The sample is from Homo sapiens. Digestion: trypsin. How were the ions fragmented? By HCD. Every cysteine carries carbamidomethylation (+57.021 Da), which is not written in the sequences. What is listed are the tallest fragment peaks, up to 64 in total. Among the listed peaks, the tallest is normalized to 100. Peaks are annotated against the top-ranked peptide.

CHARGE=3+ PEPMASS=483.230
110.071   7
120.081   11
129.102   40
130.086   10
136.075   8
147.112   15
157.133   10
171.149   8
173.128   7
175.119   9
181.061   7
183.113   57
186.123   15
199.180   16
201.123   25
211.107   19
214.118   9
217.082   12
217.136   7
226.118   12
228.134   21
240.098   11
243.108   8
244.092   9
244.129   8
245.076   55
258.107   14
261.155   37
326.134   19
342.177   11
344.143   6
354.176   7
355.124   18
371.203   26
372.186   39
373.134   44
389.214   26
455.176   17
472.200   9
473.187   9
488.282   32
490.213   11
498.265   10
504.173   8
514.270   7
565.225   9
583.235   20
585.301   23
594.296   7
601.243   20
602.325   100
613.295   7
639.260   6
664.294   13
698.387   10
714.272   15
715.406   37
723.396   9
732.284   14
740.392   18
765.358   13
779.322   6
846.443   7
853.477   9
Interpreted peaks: y1 +K (147.112), y2 +N (261.155), y3 +Q (389.214), y4 +V (488.282), y5 +N (602.325), y6 +L (715.406), y7 +M (846.443), b3 +EVD (344.143), b4 +E (473.187), b5 +Q (601.243), b6 +M (732.284), y1-18 (129.102), y1-17 (130.086), y2-17 (244.129), y3-18 (371.203), y3-17 (372.186), y5-17 (585.301), y6-17 (698.387), b2-18 (211.107), b3-18 (326.134), b4-18 (455.176), b5-18 (583.235), b6-18 (714.272), a2 (201.123), int NV-28 (186.123), int NV (214.118), int DE-28 (217.082), int LN (228.134), int EQ-18 (240.098), int QN (243.108), int DE (245.076), int EQ (258.107), int NVQ (342.177), int DEQ-18 (355.124), int DEQ (373.134), int VDEQ (472.200), int DEQM (504.173)
Call: EVDEQMLNVQNK at M+1, 0.90
Modified residues: none; Molecular formula: C59H99N17O23S; Theoretical neutral mass: 1445.6820 Da; Backbone bonds with an ion: 9 of 11; Precursor neutral mass: 1446.668 Da (M+1 peak); Order not shown by the fragments: E1-D3